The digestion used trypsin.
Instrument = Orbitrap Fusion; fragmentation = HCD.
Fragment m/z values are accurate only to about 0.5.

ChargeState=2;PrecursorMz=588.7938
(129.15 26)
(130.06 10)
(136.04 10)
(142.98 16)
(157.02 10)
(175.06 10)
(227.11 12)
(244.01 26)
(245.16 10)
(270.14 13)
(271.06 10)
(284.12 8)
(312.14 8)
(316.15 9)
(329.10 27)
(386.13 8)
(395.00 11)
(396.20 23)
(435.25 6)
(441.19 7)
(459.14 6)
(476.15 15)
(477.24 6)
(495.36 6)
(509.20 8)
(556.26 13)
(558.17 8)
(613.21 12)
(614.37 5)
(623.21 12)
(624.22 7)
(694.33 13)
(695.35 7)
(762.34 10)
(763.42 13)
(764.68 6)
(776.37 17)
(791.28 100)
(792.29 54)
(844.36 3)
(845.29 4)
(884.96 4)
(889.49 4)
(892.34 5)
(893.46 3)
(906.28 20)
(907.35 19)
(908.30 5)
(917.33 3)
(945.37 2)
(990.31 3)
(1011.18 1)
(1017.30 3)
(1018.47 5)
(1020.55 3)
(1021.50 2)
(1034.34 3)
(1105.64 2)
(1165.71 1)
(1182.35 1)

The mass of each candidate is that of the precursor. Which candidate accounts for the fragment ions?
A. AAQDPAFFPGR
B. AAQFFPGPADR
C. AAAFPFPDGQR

The answer is AAQDPAFFPGR, option A. In terms of matched b and y ions, the counts are 15 for A, 6 for B and 4 for C.

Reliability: very high, 99%
Annotated peaks: b2 (142.98), y1-H2O (157.02), y1 (175.06), b3 (271.06), y3 (329.10), b4 (386.13), y7++ (396.20), y4-NH3 (459.14), y4 (476.15), y4 isotope (477.24), y5 (623.21), y6 (694.33), y6 isotope (695.35), y7 (791.28), y7 isotope (792.29), y8 (906.28), a9 (917.33), b9 (945.37), y9-NH3 (1017.30), y9 (1034.34)